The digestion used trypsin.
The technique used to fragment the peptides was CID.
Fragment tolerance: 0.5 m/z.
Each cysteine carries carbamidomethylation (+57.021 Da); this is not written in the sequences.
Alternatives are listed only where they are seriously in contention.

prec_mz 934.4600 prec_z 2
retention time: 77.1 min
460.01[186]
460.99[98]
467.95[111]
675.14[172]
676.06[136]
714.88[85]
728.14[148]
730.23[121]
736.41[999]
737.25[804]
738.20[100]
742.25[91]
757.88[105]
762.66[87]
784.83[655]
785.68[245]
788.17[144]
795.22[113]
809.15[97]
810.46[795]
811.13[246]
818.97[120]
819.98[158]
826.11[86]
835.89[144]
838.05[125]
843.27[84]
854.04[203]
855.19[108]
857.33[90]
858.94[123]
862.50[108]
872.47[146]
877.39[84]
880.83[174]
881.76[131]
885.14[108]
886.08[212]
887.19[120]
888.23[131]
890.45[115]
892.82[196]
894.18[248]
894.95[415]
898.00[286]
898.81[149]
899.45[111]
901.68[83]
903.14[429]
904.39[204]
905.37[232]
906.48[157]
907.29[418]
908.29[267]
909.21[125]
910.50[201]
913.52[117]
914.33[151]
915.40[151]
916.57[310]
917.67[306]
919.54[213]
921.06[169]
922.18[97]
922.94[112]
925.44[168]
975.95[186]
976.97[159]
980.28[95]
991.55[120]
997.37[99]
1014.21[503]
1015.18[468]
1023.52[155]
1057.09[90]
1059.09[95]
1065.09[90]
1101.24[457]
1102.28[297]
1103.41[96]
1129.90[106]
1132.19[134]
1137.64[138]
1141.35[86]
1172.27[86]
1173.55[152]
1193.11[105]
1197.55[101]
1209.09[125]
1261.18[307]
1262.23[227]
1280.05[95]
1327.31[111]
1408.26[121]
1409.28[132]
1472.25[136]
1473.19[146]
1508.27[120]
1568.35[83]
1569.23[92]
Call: WLCFCSPELSNIITK
How sure: 0.99
Monoisotopic mass: 1866.9008 Da | Backbone bonds with an ion: 7 of 14 | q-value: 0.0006
Fragment assignments:
* 460.01 = b3
* 675.14 = y6
* 784.83 = y13 2+
* 788.17 = y7
* 826.11 = a6
* 835.89 = b6-H2O
* 854.04 = b6
* 855.19 = b6 isotope
* 925.44 = parent-H2O 2+
* 1014.21 = y9
* 1101.24 = y10
* 1102.28 = y10 isotope
* 1193.11 = b9
* 1261.18 = y11
* 1408.26 = y12
* 1409.28 = y12 isotope
* 1568.35 = y13
* 1569.23 = y13 isotope